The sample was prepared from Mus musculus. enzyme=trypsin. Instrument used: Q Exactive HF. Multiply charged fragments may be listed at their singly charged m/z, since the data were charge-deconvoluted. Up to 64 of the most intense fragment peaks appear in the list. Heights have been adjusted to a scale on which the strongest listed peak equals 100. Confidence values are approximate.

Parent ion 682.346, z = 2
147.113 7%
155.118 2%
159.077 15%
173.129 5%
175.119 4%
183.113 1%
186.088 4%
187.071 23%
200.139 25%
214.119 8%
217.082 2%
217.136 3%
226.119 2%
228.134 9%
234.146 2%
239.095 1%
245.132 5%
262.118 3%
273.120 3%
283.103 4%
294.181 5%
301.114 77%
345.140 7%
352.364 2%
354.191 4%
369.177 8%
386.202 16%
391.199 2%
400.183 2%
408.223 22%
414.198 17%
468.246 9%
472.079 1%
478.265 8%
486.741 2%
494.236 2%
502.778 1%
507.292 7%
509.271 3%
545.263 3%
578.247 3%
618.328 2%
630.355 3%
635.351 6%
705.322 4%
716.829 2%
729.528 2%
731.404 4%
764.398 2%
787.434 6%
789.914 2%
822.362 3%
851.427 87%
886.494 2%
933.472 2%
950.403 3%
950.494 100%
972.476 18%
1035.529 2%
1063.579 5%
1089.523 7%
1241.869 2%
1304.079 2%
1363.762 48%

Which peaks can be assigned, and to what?
y1 (147.113); y2 (294.181); y3 (408.223); y4 (507.292); y5 (635.351); y6 (764.398); y7 (851.427); y8 (950.494); y9 (1063.579); b2 (187.071); b3 (301.114); b4 (414.198); y3-NH3 (391.199); y5-NH3 (618.328); y8-NH3 (933.472); b3-H2O (283.103); a2 (159.077); a3 (273.120); a4 (386.202); int(AN) (186.088); int(NI-CO) (200.139); int(VN) (214.119); int(SE) (217.082); int(NI) (228.134); int(NF) (262.118); int(SEQ) (345.140)

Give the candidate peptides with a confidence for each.
DANIVSEQVNFK - 99%

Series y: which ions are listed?
y1, y2, y3, y4, y5, y6, y7, y8 and y9.

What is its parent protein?
Calmodulin-regulated spectrin-associated protein 1 (Camsap1, A2AHC3), residues 1168 to 1179.

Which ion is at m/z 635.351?
The signal at m/z 635.351 corresponds to y5, namely the last 5 residues (QVNFK), charge 1+.

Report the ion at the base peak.
m/z 950.494 represents y8, namely the last 8 residues (VSEQVNFK), charge 1+.